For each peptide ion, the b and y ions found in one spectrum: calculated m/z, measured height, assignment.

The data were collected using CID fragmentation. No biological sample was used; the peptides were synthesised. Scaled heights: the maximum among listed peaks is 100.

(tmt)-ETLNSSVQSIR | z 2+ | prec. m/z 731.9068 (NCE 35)
288.203;7 <y2>
359.213;55 <b1>
375.235;9 <y3>
460.260;38 <b2>
503.294;9 <y4>
573.345;33 <b3>
602.362;11 <y5>
687.387;39 <b4>
689.394;19 <y6>
774.419;19 <b5>
776.426;40 <y7>
861.452;41 <b6>
890.469;58 <y8>
960.520;60 <b7>
1003.553;45 <y9>
1088.578;47 <b8>
1104.601;100 <y10>
1175.611;23 <b9>
1288.695;23 <b10>

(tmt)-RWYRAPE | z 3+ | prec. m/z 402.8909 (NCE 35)
193.639;40 <b1(2+)>
245.113;100 <y2>
286.679;10 <b2(2+)>
316.150;60 <y3>
368.211;30 <b3(2+)>
386.271;50 <b1>
446.261;80 <b4(2+)>
472.251;50 <y4>
481.780;10 <b5(2+)>
635.315;20 <y5>
821.394;20 <y6>

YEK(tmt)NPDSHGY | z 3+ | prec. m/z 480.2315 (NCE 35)
182.081;4 <y1>
239.103;6 <y2>
293.113;30 <b2>
325.689;28 <b3(2+)>
338.140;71 <y6(2+)>
376.162;7 <y3>
382.711;49 <b4(2+)>
395.162;14 <y7(2+)>
431.237;6 <b5(2+)>
463.194;27 <y4>
488.750;6 <b6(2+)>
532.267;2 <b7(2+)>
573.791;84 <y8(2+)>
578.221;15 <y5>
600.796;11 <b8(2+)>
629.307;25 <b9(2+)>
638.312;25 <y9(2+)>
650.371;16 <b3>
675.273;100 <y6>
764.414;19 <b4>
789.316;11 <y7>